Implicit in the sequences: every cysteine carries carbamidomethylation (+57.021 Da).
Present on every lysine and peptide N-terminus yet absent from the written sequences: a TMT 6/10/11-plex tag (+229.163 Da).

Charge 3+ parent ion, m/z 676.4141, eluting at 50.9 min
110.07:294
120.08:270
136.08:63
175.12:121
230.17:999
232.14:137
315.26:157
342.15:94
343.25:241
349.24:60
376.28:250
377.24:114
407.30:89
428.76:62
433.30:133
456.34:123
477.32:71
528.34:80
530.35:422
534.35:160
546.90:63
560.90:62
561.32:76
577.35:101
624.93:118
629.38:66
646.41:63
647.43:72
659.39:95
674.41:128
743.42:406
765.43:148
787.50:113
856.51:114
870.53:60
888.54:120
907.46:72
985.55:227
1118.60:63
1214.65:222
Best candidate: LIKPPIQVYGVEGR
Confidence: near certain, 99%
Chemical formula: C89[13C]8H161N21[15N]2O23; Bond coverage: 7 of 13; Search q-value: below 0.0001; Precursor neutral mass: 2026.220 Da; Order not shown by the fragments: P4-I6, V8-E12
Labelled peaks: whole tag (230.17); b1 (343.25); y11 (1214.65); a1 (315.26); y2 (232.14); b2 (456.34); y1 (175.12); b7 2+ (624.93); b3 2+ (407.30); y8 (907.46); immonium Y (136.08); b6 2+ (560.90)
Probable second peptide in the scan: LNATNIELATVEPGK/3 at m/z 676.73, with y1 (376.28); y2 (433.30); b3 (528.34); y3 (530.35); b4 (629.38); y4 (659.39); b5 (743.42); b6 (856.51); b7 (985.55)

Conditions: The sample originates from Danio rerio. Experimental condition: material: testis; time: 21 days exposure. Proteins were subjected to digestion with trypsin. The instrument was Q Exactive.